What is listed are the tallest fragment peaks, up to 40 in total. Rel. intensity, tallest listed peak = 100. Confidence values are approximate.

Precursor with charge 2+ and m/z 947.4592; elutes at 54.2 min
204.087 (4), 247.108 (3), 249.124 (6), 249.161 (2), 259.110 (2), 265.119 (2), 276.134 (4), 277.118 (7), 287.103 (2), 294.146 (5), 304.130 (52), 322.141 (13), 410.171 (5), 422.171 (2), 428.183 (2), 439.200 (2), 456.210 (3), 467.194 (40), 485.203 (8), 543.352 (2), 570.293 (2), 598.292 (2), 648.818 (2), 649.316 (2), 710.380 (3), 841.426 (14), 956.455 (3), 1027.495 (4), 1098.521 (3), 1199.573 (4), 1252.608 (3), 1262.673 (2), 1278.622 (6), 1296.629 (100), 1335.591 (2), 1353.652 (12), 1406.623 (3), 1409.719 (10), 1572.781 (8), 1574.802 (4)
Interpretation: (cam)-YTYIPTAADMYSTALR
Chance of being right: 70%
Observed mass: 1892.904 Da
Peaks accounted for: 247.108 = internal-TY-H2O, 265.119 = internal-TY, 294.146 = a2, 304.130 = b2-H2O, 322.141 = b2, 456.210 = internal-PTAAD, 467.194 = b3-H2O, 485.203 = b3, 570.293 = a4, 598.292 = b4, 648.818 = y12²⁺, 649.316 = y12²⁺ iso1, 710.380 = y6, 841.426 = y7, 956.455 = y8, 1027.495 = y9, 1098.521 = y10, 1199.573 = y11, 1278.622 = y12-H2O, 1296.629 = y12, 1409.719 = y13, 1572.781 = y14

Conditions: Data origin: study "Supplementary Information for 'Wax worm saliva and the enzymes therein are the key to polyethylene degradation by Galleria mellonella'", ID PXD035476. Sampled organism(s): Galleria mellonella. Conditions of this sample: material: saliva; time: larva; medium: beeswax. Proteolytic enzyme: trypsin. Which instrument? Q Exactive HF.